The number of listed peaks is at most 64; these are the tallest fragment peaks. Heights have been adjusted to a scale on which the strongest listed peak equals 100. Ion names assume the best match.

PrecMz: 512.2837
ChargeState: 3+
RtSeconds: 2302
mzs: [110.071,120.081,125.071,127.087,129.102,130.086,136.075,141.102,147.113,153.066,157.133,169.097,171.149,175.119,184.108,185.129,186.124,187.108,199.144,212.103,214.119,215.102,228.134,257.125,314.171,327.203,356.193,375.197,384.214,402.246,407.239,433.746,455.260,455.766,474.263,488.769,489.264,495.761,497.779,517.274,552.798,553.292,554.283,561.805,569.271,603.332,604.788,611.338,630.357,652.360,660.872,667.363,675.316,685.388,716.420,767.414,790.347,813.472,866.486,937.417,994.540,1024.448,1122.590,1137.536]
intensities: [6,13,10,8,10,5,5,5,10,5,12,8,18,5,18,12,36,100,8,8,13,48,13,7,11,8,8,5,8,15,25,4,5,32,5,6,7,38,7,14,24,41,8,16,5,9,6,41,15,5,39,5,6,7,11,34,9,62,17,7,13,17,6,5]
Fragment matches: 110.071 (Imm-H) | 171.149 (int(VV-CO)) | 175.119 (y1) | 187.108 (a2) | 199.144 (int(VV)) | 215.102 (b2) | 228.134 (int(VQ)) | 257.125 (int(QQ)) | 314.171 (b3) | 356.193 (int(VQQ)) | 384.214 (y7++) | 402.246 (y4) | 433.746 (y8++) | 455.260 (int(VVQQ)) | 488.769 (y9-H2O++) | 489.264 (y9-NH3++) | 497.779 (y9++) | 517.274 (y5) | 552.798 (y10-H2O++) | 553.292 (y10-NH3++) | 561.805 (y10++) | 611.338 (y11++) | 630.357 (y6) | 652.360 (b12++) | 660.872 (y12++) | 767.414 (y7) | 866.486 (y8) | 994.540 (y9) | 1122.590 (y10)
First choice: DVVVQQVHIDGLGR - 0.99
Mass error: +1.9 ppm
Explained intensity: 55%
Cleavages seen: 11 of 13
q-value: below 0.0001
Order taken from the database: D1-V2, G11-L12
Apparently also in the isolation window: NVIALSFDYHGGGGK [z=3] - 147.113 (y1) | 214.119 (b2) | 327.203 (b3) | 375.197 (y5) | 790.347 (y8) | 937.417 (y9) | 1024.448 (y10) | 1137.536 (y11)

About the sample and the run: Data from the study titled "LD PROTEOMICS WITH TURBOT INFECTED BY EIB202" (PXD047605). Sample organism: Scophthalmus maximus. Sample conditions: material: liver lipid droplets; time: 48 hours post-injection; treatment: PBS injection (control). Digestion was done with trypsin. Note that the data were acquired on Q Exactive HF with HCD fragmentation.